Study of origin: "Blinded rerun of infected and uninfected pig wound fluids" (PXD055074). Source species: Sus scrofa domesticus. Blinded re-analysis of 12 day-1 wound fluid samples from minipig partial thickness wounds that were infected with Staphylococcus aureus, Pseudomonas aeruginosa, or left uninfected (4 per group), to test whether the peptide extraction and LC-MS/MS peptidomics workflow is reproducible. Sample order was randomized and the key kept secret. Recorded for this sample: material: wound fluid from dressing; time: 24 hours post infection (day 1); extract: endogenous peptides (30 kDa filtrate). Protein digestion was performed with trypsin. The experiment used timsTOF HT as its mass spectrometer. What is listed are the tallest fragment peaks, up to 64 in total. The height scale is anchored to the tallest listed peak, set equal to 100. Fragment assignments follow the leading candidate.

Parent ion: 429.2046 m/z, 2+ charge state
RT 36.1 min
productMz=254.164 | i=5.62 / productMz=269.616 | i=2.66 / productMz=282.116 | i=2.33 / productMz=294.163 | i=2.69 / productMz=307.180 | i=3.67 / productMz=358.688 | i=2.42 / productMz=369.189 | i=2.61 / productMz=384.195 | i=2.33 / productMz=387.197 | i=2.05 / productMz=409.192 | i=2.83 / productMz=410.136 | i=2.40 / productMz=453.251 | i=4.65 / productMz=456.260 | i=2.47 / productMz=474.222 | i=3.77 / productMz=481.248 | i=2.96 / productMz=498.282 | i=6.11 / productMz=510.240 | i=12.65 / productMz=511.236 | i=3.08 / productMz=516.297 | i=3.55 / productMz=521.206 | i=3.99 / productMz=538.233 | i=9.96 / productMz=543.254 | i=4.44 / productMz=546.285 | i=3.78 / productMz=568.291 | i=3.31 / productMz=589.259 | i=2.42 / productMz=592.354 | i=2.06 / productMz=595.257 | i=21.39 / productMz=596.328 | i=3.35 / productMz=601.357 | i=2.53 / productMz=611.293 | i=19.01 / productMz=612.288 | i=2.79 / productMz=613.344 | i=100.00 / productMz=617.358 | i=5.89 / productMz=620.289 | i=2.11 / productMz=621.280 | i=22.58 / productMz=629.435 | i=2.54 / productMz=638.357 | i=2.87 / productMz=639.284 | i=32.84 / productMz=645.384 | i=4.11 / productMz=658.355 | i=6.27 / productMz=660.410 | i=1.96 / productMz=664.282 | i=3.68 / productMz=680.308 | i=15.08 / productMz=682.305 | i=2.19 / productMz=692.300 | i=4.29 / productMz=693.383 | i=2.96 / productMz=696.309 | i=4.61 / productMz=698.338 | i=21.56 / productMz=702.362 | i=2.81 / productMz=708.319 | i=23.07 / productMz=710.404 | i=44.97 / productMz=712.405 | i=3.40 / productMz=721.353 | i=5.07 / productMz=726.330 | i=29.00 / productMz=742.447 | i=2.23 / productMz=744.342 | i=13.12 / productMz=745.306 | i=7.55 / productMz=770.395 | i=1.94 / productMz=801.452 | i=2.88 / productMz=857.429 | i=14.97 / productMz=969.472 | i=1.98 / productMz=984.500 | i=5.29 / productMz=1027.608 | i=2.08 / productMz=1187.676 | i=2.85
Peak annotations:
294.16,b2
409.19,b3
538.23,b4
269.62,b4 2+
639.28,b5
726.33,b6
521.21,b4-NH3
621.28,b5-H2O
708.32,b6-H2O
510.24,a4
Candidates, best first:
1) HRDETSL | fairly confident
Modified residues: none | Molecular formula: C34H56N12O14 | Monoisotopic mass: 856.4039 Da | Intensity explained: 26% | Cleavages seen: 5 of 6 | Precursor neutral mass: 856.395 Da | Cleavage: one end was not made by the enzyme | Order not fixed by the main ion series: H1-R2